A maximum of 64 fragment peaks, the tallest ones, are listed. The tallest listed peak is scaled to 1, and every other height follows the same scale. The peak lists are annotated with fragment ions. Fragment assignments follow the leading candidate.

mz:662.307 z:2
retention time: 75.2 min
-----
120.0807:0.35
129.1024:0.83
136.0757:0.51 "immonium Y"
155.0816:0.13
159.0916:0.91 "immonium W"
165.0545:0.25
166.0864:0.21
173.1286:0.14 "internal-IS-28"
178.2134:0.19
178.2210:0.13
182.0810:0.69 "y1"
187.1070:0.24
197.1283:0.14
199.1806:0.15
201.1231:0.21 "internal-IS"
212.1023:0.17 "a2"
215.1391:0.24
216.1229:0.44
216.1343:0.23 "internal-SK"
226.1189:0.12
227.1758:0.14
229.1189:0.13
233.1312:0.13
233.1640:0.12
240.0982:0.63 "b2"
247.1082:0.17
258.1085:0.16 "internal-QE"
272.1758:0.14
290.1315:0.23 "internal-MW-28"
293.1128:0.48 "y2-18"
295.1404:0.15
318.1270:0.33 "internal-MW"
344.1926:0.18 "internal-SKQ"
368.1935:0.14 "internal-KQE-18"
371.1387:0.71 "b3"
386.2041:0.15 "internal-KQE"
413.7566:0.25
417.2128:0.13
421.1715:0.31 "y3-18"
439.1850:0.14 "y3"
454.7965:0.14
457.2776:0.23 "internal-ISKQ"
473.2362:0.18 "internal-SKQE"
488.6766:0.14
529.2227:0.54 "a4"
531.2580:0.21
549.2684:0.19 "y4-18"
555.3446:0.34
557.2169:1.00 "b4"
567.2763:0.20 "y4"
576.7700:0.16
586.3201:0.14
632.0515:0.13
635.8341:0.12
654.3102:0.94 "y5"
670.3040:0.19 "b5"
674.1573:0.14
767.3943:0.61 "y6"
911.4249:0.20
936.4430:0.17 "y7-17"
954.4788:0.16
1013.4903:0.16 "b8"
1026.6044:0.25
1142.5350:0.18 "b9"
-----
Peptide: [Gln->pyro-Glu]-QQMWISKQEY
Probability correct: 99%
PTMs: cyclisation to pyroglutamate on the N-terminus
Molecular formula: C60H86N14O18S
Calculated monoisotopic mass: 1322.5965 Da
Intensity explained: 61%
Precursor neutral mass: 1322.599 Da
Residues whose order the peaks leave open: Q1-Q2

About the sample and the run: The sample analysed here came from Homo sapiens. Conditions of this sample: extract: HLA-I bound peptides (immunoprecipitation). Take into account that no protease digestion was applied to these peptides. Note that the data were acquired on Orbitrap Fusion Lumos with HCD fragmentation.